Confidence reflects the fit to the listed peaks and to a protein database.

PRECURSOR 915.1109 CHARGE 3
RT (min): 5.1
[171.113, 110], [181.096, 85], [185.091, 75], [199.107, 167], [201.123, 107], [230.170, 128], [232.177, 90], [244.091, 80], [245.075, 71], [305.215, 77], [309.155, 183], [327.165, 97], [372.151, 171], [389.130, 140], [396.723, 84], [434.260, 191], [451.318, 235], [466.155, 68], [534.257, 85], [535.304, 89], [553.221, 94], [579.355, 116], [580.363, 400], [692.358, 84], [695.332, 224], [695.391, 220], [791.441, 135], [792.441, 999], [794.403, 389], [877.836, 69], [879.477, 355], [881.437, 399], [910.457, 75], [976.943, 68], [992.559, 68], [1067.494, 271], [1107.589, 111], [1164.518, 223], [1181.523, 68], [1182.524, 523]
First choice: [TMTpro]-ETC[Carbamidomethyl]VSGEDPTQGADLSPDEK[TMTpro]
Confidence: confident
Mods: a TMTpro tag on the N-terminus, carbamidomethylation on C3 and a TMTpro tag on K20
Molecular formula: C101[13C]14H185N25[15N]4O45S
Monoisotopic mass: 2742.3151 Da
Error: -1.5 ppm
Explained intensity: 85%
Cleavages seen: 14 of 19
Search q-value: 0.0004
Source protein: A-kinase anchor protein 12 (AKAP12, Q02952)
Location: 468-487
Species: Homo sapiens
Stretches of unproven order: G6-E7, P9-A13
Identified fragments:
[171.113, 110] [internal PT-CO], [181.096, 85] [internal PT-H2O], [185.091, 75] [internal SP], [199.107, 167] [internal PT], [201.123, 107] [internal LS], [230.170, 128] [?], [232.177, 90] [?], [244.091, 80] [internal GAD], [245.075, 71] [internal ED], [305.215, 77] [cleaved tag], [309.155, 183] [internal PTQ-H2O], [327.165, 97] [internal PTQ], [372.151, 171] [internal QGAD], [389.130, 140] [internal SGED], [396.723, 84] [y4++], [434.260, 191] [b1+], [451.318, 235] [y1+], [466.155, 68] [?], [534.257, 85] [?], [535.304, 89] [b2+], [553.221, 94] [?], [579.355, 116] [?], [580.363, 400] [y2+], [692.358, 84] [?], [695.332, 224] [b3+], [695.391, 220] [y3+], [791.441, 135] [?], [792.441, 999] [y4+], [794.403, 389] [b4+], [877.836, 69] [?], [879.477, 355] [y5+], [881.437, 399] [b5+], [910.457, 75] [?], [976.943, 68] [?], [992.559, 68] [y6+], [1067.494, 271] [b7+], [1107.589, 111] [y7+], [1164.518, 223] [b8-H2O+], [1181.523, 68] [?], [1182.524, 523] [b8+]

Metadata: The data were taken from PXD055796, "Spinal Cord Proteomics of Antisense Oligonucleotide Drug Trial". The sample was sourced from Homo sapiens. Sample conditions: run type: fraction series; material: spinal cord tissue; extract: high-pH reversed-phase peptide fraction; fraction: 28. Enzyme: trypsin. Spectra from Orbitrap Astral, fragmentation method HCD.